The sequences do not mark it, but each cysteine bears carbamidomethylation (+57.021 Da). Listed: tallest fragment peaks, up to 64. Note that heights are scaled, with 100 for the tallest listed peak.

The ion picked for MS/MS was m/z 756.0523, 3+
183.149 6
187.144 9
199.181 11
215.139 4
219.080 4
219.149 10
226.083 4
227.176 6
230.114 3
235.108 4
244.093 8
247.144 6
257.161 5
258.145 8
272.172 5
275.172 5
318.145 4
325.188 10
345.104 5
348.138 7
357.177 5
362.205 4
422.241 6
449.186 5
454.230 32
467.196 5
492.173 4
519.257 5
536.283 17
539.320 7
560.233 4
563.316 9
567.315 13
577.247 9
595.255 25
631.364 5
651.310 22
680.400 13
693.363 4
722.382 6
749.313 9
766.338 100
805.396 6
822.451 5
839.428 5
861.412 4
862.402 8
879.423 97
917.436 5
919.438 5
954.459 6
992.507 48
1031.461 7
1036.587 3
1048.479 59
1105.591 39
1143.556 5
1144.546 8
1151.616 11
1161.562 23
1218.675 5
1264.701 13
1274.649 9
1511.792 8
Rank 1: MSFTQPINEILILN(+0.98)DNFQK
How sure: 0.99
Formula: C102H160N24O32S; Calculated monoisotopic mass: 2265.1351 Da; Precursor mass error: -0.0 ppm; Source protein: Nucleoporin NUP82 (NUP82, P40368); Order taken from the database: M1-S2, F3-T4, P6-I7, Q18-K19
Labelled peaks:
| m/z | ion |
|---|---|
| 199.18 | IL-CO internal |
| 219.08 | b2+ |
| 226.08 | NE-H2O internal |
| 227.18 | IL internal |
| 230.11 | TQ internal |
| 235.11 | SF internal |
| 244.09 | NE internal |
| 257.16 | y2-H2O+ |
| 258.15 | y2-NH3+ |
| 275.17 | y2+ |
| 325.19 | PIN internal |
| 345.10 | N(+0.98)DN internal |
| 348.14 | b3-H2O+ |
| 357.18 | INE internal |
| 422.24 | y3+ |
| 449.19 | b4-H2O+ |
| 454.23 | PINE internal |
| 467.20 | b4+ |
| 492.17 | N(+0.98)DNF internal |
| 519.26 | y4-NH3+ |
| 536.28 | y4+ |
| 567.32 | PINEI internal |
| 577.25 | b5-H2O+ |
| 595.26 | b5+ |
| 651.31 | y5+ |
| 680.40 | PINEIL internal |
| 722.38 | y12-H2O++ |
| 749.31 | y6-NH3+ |
| 766.34 | y6+ |
| 805.40 | b7+ |
| 861.41 | y7-H2O+ |
| 862.40 | y7-NH3+ |
| 879.42 | y7+ |
| 919.44 | b8+ |
| 992.51 | y8+ |
| 1031.46 | b9-NH3+ |
| 1048.48 | b9+ |
| 1105.59 | y9+ |
| 1143.56 | b10-H2O+ |
| 1144.55 | b10-NH3+ |
| 1161.56 | b10+ |
| 1218.68 | y10+ |
| 1274.65 | b11+ |

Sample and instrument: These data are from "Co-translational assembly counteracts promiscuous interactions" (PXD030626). The specimen is from Saccharomyces cerevisiae. Digestion: trypsin. For these measurements the instrument was Orbitrap Fusion Lumos. These are deconvoluted peaks, so an ion of higher charge, the precursor included, can appear at its 1+ m/z.